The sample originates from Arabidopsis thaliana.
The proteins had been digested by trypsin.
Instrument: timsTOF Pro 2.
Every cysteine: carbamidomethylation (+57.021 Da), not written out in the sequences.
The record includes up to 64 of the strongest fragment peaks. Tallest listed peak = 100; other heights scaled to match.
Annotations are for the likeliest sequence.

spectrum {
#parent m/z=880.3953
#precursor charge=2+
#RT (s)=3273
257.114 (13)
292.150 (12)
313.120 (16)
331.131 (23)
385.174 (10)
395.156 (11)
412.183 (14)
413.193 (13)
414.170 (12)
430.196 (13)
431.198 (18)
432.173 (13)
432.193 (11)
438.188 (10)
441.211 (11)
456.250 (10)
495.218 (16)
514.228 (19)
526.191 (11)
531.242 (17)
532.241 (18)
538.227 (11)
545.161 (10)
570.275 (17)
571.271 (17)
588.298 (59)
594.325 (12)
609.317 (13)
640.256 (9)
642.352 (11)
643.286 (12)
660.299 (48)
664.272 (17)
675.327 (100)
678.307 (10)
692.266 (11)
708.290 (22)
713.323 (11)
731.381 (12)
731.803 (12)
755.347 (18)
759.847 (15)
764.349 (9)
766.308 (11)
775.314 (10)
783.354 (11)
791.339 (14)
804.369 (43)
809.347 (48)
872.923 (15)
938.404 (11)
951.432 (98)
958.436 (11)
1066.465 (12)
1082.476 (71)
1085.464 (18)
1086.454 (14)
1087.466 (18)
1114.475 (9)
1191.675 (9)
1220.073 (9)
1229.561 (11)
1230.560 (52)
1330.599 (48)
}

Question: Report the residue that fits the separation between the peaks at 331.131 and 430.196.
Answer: The spacing of 99.065 matches valine (V), whose residue mass is 99.068.

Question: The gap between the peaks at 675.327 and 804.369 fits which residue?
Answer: The gap amounts to 129.042; the matching residue is glutamate (E) at residue mass 129.043.

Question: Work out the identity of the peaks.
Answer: 588.298: y5, 675.327: y6 +S, 804.369: y7 +E, 951.432: y8 +F, 1082.476: y9 +M, 1229.561: y10 +F, 1330.599: y11 +T, 331.131: b4, 430.196: b5 +V, 531.242: b6 +T, 678.307: b7 +F, 809.347: b8 +M, 1085.464: b10 +FE, 571.271: y5-NH3, 313.120: b4-H2O, 412.183: b5-H2O, 660.299: b7-H2O, 791.339: b8-H2O, 938.404: b9-H2O

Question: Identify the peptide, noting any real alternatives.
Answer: GGDTVTFMFESPTQDK
ID confidence: 99%
Alternatives: none